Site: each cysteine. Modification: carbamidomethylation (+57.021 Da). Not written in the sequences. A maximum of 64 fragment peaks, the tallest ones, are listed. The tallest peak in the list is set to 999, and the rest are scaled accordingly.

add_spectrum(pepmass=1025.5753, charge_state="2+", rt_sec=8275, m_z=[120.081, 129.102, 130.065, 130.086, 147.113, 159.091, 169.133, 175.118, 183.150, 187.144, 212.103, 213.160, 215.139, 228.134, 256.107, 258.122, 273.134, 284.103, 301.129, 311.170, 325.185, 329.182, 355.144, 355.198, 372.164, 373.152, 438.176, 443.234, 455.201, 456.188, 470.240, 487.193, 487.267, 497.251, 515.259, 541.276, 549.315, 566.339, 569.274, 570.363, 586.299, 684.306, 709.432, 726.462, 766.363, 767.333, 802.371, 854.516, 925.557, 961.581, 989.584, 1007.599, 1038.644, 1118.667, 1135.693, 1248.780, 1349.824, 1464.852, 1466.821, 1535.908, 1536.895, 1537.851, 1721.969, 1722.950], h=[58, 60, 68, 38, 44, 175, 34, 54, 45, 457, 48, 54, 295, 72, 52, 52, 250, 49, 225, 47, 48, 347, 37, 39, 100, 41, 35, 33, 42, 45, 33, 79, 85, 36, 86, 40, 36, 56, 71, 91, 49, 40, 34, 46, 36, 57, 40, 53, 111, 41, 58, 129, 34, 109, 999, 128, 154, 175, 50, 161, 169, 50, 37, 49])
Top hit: TLNWADTLPLAQRPNLVK, secure, 99%
Modifications: none; Formula: C93H152N26O26; Monoisotopic mass: 2049.1371 Da; Precursor mass error: -0.5 ppm; Backbone bonds with an ion: 13 of 17; From protein: Hydrolase (PMI0600, B4ESU0); Protein's organism: Proteus mirabilis; Measured neutral mass: 2049.136 Da
Annotation:
| m/z | ion |
|---|---|
| 129.102 | y1-H2O |
| 130.086 | y1-NH3 |
| 147.113 | y1 |
| 159.091 | immonium W |
| 187.144 | a2 |
| 212.103 | internal PN |
| 213.160 | internal LV |
| 215.139 | b2 |
| 228.134 | internal LN |
| 258.122 | internal WA |
| 273.134 | internal NW-CO |
| 301.129 | internal NW |
| 311.170 | b3-H2O |
| 325.185 | internal PNL |
| 329.182 | b3 |
| 372.164 | internal NWA |
| 373.152 | internal WAD |
| 487.193 | internal NWAD |
| 487.267 | a4 |
| 497.251 | b4-H2O |
| 515.259 | b4 |
| 566.339 | internal PLAQR |
| 569.274 | b5-NH3 |
| 570.363 | y5 |
| 586.299 | b5 |
| 709.432 | y6-NH3 |
| 726.462 | y6 |
| 802.371 | b7 |
| 854.516 | y7 |
| 925.557 | y8 |
| 1038.644 | y9 |
| 1118.667 | y10-NH3 |
| 1135.693 | y10 |
| 1248.780 | y11 |
| 1349.824 | y12 |
| 1464.852 | y13 |
| 1721.969 | y15 |

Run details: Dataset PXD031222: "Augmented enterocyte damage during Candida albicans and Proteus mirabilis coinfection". Species listed for the study: Candida albicans and Proteus mirabilis HI4320. Conditions of this sample: strain: HI4320; medium: KBM cell culture medium; treatment: none (unconditioned medium); time: 5 h. The digestion used trypsin. Instrument: Q Exactive HF.